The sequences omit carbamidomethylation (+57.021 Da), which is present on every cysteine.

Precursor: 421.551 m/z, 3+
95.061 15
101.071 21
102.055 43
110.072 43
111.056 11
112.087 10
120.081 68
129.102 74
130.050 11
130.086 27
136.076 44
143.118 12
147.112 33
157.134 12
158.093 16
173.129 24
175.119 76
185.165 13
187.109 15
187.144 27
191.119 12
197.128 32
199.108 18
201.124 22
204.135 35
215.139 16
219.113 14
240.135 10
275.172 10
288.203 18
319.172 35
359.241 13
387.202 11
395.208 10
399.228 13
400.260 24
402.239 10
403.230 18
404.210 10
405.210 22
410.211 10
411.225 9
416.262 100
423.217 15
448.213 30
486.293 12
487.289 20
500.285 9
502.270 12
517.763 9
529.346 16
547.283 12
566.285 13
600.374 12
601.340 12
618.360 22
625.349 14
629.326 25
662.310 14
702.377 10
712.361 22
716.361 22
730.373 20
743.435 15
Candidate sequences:
- KEFPVDVEGSR | secure, 99%
PTMs: none
Intensity explained: 29%
Order not shown by the fragments: K1-F3, G9-S10
Ion assignments: 175.119 (y1), 319.172 (y3), 448.213 (y4), 547.283 (y5), 662.310 (y6), 405.210 (b3), 502.270 (b4), 601.340 (b5), 716.361 (b6), 158.093 (y1-NH3), 240.135 (b2-H2O), 387.202 (b3-H2O), 411.225 (int PVDV), 102.055 (imm E), 112.087 (imm R-NH3), 120.081 (imm F)

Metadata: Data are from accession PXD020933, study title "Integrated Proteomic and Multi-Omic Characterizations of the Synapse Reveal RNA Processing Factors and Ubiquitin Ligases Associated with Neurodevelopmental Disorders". The study covers Homo sapiens and Mus musculus. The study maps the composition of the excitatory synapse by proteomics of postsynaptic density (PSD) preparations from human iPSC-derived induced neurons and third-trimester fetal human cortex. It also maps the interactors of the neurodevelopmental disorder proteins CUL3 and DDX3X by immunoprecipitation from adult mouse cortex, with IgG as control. The sample: strain: hiPSC-derived induced neurons; material: induced neurons; time: 3 weeks; extract: postsynaptic density fraction. Proteins were proteolysed with trypsin. MS instrument: Q Exactive | fragmentation: HCD.